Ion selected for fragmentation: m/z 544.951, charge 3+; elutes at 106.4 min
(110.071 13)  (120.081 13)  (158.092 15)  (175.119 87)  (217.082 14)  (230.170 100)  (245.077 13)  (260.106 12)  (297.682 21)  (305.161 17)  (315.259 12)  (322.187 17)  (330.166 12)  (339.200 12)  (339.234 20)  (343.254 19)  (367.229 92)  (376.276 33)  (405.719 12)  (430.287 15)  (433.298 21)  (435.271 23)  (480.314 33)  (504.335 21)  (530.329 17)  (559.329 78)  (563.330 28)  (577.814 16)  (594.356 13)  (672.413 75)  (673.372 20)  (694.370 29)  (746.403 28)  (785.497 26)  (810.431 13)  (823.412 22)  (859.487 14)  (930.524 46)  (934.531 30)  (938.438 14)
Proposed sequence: [+229.1629]-HLNTDEMQIFR - confident
PTMs: a TMT 6/10/11-plex tag on the N-terminus
Theoretical neutral mass: 1631.8293 Da
Backbone bonds with an ion: 10 of 10
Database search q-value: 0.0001
Source protein: Signal transducer and activator of transcription 2 (STAT2, O02799)
Residues: 809-819
Neutral mass: 1631.831 Da
Assigned peaks: 110.071 -> imm. H, 120.081 -> imm. F, 158.092 -> y1-NH3, 175.119 -> y1, 217.082 -> internal TD, 230.170 -> intact tag, 245.077 -> internal DE, 260.106 -> internal MQ, 297.682 -> b3++, 305.161 -> y2-NH3, 322.187 -> y2, 339.200 -> b4-H2O++, 339.234 -> a1, 367.229 -> b1, 405.719 -> b5++, 435.271 -> y3, 480.314 -> b2, 563.330 -> y4, 594.356 -> b3, 694.370 -> y5, 810.431 -> b5, 823.412 -> y6, 938.438 -> y7

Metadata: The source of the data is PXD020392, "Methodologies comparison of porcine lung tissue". The sample material stems from Sus scrofa domesticus. Sample conditions: material: lung tissue; tmt mix: control and hydrogen sulfide inhalation lung samples; fraction: fraction 4. Digest: trypsin. The instrument was Orbitrap Fusion Lumos, and the fragmentation method was HCD.